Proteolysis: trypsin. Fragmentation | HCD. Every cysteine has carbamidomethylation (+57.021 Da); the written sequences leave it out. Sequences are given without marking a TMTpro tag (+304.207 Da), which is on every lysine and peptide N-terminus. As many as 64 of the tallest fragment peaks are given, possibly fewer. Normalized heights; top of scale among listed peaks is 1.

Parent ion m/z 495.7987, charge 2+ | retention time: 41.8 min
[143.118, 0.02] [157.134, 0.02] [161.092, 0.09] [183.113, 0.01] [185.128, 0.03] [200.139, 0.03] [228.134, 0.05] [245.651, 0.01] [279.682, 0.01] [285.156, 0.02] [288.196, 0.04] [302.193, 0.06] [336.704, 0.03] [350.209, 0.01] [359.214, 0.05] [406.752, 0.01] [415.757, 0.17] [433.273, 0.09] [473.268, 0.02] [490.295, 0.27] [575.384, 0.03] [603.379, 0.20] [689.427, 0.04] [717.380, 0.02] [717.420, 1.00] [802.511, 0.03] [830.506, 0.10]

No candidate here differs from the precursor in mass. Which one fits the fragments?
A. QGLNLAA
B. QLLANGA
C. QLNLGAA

A, i.e. QGLNLAA.

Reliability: almost certain
What each peak is: internal-LA-CO = 157.134, y(2)+ = 161.092, internal-LA = 185.128, internal-LN-CO = 200.139, internal-LN = 228.134, internal-GLN = 285.156, b(1)+ = 433.273, b(2)-NH3+ = 473.268, b(2)+ = 490.295, a(3)+ = 575.384, b(3)+ = 603.379, a(4)+ = 689.427, b(4)+ = 717.420, a(5)+ = 802.511, b(5)+ = 830.506